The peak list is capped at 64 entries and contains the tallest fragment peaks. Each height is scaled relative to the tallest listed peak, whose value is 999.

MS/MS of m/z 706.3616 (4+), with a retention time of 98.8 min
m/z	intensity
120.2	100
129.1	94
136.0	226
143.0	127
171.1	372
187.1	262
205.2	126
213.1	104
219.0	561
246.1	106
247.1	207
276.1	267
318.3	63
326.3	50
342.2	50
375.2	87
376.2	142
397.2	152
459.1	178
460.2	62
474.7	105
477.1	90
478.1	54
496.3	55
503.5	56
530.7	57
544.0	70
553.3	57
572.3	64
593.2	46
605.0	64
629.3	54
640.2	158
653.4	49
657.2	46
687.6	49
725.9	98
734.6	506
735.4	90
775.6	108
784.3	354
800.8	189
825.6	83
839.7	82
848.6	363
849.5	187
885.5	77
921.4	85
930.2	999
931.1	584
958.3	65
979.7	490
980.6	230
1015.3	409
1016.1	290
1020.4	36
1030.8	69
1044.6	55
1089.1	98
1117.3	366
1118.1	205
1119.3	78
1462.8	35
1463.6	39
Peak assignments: y3 +HLK 397.2, y4 +V 496.3, y5 +G 553.3, y6 +S 640.2, y8 +GQ 825.6, y13^2 734.6, y14^2 +V 784.3, y15^2 +E 848.6, y16^2 +Y 930.2, y17^2 +V 979.7, y17^3 653.4, y18^2 +A 1015.3, y20^2 +GF 1117.3, b2 +DM 247.1, b3 +E 376.2, b4 +T 477.1, y1-18 129.1, y15-18^2 839.7, b4-18 459.1, b5-18 572.3, b6-18 629.3, a2 219.0, imm F 120.2, imm Y 136.0, b4-18 M+1 460.2
Peptide matches:
  DMETIGFAVYEVPREFLGQSGVHLK [0.99]
Modified residues: none; Molecular formula: C128H196N32O38S; Calculated mass: 2821.4109 Da; Mass error: +2.3 ppm; Cleavages seen: 15 of 24; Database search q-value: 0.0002; Neutral mass: 2821.417 Da; Order taken from the database: D1-M2, G6-F7, P13-L17, G18-Q19, H23-K25

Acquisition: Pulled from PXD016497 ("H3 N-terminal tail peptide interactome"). The specimen is from Xenopus laevis. Sample conditions: material: egg extract; extract: biotinylated H3.3 N-terminal tail peptide pull-down, streptavidin beads. The protease used was trypsin. Fragmentation was carried out by HCD, with Orbitrap Fusion as the instrument. Expect fragment mass errors of up to 0.5 m/z.